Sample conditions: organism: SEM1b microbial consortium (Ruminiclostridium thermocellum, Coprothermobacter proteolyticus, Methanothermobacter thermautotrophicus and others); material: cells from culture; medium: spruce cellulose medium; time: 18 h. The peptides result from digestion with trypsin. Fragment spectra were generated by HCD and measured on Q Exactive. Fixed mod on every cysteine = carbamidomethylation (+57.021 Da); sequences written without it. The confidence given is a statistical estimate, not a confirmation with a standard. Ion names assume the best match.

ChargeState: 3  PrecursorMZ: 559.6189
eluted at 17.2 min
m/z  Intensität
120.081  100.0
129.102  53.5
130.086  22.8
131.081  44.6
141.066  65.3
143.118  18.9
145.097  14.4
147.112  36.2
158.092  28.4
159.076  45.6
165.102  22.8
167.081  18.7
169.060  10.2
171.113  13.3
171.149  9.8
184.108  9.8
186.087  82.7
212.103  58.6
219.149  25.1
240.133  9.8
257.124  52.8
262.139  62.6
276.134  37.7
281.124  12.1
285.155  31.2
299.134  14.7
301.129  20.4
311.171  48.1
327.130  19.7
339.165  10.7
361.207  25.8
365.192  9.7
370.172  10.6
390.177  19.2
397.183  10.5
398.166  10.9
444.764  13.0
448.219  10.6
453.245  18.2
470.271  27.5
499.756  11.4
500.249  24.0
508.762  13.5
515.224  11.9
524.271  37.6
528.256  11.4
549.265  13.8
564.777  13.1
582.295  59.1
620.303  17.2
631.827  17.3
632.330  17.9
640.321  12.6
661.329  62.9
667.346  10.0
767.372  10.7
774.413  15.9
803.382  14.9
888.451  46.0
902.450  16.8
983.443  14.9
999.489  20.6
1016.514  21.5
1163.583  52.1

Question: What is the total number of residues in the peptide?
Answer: Number of residues: 15.

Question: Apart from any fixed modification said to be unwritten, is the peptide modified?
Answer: No reportable modification.

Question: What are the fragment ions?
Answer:
mz,ion
120.081,imm. F
129.102,y1-H2O
130.086,y1-NH3
131.081,a2
141.066,b2-H2O
143.118,internal AV-CO
147.112,y1
158.092,internal AN-CO
159.076,b2
171.113,internal AV
186.087,internal AN
212.103,b3-H2O
257.124,internal ANA
262.139,y2
276.134,internal FQ
285.155,internal NAV
301.129,internal HY
327.130,b4-NH3
361.207,y3
365.192,internal NIH
390.177,internal FQN
397.183,b5-H2O
398.166,b5-NH3
499.756,y8-H2O++
500.249,y8-NH3++
508.762,y8++
515.224,internal HYVD
524.271,y4
528.256,internal NIHY
582.295,y9++
631.827,y10++
632.330,y10++ iso1
661.329,b7
667.346,y11++
774.413,y6
888.451,y7
999.489,b10-NH3
1016.514,b10
1163.583,y9

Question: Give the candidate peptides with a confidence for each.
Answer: GTANAVFQNIHYVDK
Chance of being right: 99%

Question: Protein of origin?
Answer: Glucose-1-phosphate adenylyltransferase (glgC, A3DK82, Acetivibrio thermocellus), residues 102 to 116.

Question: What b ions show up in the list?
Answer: b2, b7 and b10.

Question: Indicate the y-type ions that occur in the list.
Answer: y1, y2, y3, y4, y6, y7, y8, y9, y10 and y11.